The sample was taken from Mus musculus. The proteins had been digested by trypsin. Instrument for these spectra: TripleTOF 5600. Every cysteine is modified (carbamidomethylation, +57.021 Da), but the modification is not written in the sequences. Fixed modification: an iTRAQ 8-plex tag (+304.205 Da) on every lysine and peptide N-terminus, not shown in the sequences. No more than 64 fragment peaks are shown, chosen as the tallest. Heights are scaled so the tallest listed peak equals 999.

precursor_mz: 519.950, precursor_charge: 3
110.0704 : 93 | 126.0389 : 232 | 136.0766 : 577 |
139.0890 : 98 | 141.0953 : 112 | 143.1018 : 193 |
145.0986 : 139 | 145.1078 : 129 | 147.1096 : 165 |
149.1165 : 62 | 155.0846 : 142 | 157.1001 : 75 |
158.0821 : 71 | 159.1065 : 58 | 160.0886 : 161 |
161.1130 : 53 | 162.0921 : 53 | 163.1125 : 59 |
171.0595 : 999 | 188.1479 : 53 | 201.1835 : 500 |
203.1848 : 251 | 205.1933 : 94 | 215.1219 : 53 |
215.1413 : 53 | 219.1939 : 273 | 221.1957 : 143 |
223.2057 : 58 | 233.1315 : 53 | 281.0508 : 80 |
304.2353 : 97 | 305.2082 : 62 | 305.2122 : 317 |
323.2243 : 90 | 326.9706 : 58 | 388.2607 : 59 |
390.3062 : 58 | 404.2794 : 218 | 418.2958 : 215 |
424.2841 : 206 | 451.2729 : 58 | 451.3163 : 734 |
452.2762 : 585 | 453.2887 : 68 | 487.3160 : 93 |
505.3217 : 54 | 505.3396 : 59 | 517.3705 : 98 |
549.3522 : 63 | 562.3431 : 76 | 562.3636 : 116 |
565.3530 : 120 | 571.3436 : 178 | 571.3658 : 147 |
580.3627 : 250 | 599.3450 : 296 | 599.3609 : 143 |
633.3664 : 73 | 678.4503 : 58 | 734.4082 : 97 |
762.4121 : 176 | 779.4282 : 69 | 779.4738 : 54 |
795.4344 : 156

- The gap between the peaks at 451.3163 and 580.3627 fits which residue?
  Gap: 129.0464 | Match: glutamate (E) | Residue mass: 129.0426

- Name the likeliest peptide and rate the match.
  - FFSEYEK: probable, 90%

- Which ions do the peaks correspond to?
  imm. Y at 136.08; intact tag at 305.21; a_1+ at 424.28; y_1+ at 451.32; b_1+ at 452.28; y_2-H2O+ at 562.34; a_2+ at 571.34; y_2+ at 580.36; b_2+ at 599.35; precursor++ at 779.43

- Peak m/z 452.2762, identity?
  The m/z 452.2762 peak is b_1+, meaning the first residue (F), charge 1+.

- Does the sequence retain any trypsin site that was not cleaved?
  Missed sites: 0.

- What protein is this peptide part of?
  Calcium-binding protein 39 (Cab39, Q06138), residues 210 to 216.